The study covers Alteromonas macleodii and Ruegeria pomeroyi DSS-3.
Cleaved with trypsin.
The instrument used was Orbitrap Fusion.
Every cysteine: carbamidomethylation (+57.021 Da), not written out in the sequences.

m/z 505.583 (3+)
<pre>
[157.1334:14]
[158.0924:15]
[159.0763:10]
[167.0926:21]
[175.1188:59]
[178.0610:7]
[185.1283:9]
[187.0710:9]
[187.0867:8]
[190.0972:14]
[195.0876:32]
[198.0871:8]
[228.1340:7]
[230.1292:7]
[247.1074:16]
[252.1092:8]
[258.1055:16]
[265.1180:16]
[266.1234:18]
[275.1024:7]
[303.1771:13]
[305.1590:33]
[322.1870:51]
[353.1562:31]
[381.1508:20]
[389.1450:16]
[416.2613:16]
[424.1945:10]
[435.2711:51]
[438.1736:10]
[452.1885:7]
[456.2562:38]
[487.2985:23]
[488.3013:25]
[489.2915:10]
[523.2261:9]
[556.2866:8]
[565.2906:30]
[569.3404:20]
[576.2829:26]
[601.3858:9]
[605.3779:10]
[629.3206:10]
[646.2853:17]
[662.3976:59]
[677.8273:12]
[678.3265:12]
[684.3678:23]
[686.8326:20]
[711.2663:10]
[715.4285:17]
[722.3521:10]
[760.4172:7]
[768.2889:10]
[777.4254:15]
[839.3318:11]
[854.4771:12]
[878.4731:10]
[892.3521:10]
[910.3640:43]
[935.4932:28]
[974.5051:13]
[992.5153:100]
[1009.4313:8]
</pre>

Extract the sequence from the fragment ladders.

The neutral mass is 1513.727 Da for the 3+ precursor at m/z 505.583.

The y ladder begins at 19.018 (water plus a proton) and is read from the C-terminus:
y1 175.1188: +156.1010 = R
y2 322.1870: +147.0682 = F
y3 435.2711: +113.0841 = L/I
y5 605.3779: +170.1068 = a gap, perhaps A + V, or G + L/I
y6 662.3976: +57.0197 = G
y7 777.4254: +115.0278 = D
y8 878.4731: +101.0477 = T
y9 935.4932: +57.0201 = G
y10 992.5153: +57.0221 = G
Final y -> MH+: 522.22 = a gap (residues unknown)

b series, N-terminal residue first, counted from a proton (1.007):
b? 258.1055: +257.0982 = a gap, perhaps A + W, or C(+57.02) + P, or E + Q
b? 523.2261: +265.1206 = a gap, perhaps H + Q
b? 910.3640: +387.1379 = a gap (residues unknown)
b? 1009.4313: +99.0673 = V

b 1009.4313 plus y 435.2711 differs from the neutral mass plus two protons by 71.04 = A

What the steps support is [257.0982 Da][265.1206 Da]GGTDGVALFR; they leave the rest open. Read L as L or I.

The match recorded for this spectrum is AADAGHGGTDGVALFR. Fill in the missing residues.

257.0982 Da is AAD, whose residues add up to 257.101.
265.1206 Da is AGH, whose residues add up to 265.117.
The peptide's calculated mass is 1513.727 Da.

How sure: 0.99
Identified fragments: 157.1334: internal AL-CO, 158.0924: y_1-NH3, 159.0763: internal GT, 167.0926: internal GH-CO, 175.1188: y_1, 185.1283: internal AL, 187.0710: internal AD, 195.0876: internal GH, 228.1340: internal GVA, 252.1092: internal GHG, 258.1055: b_3, 266.1234: internal AGH, 305.1590: y_2-NH3, 322.1870: y_2, 353.1562: internal HGGT, 381.1508: internal DAGH, 435.2711: y_3, 488.3013: y_4-H2O, 523.2261: b_6, 556.2866: y_11-H2O++, 565.2906: y_11++, 605.3779: y_5, 629.3206: y_13++, 662.3976: y_6, 677.8273: y_14-H2O++, 678.3265: y_14-NH3++, 686.8326: y_14++, 722.3521: y_15++, 777.4254: y_7, 878.4731: y_8, 892.3521: b_11-H2O, 910.3640: b_11, 935.4932: y_9, 974.5051: y_10-H2O, 992.5153: y_10, 1009.4313: b_12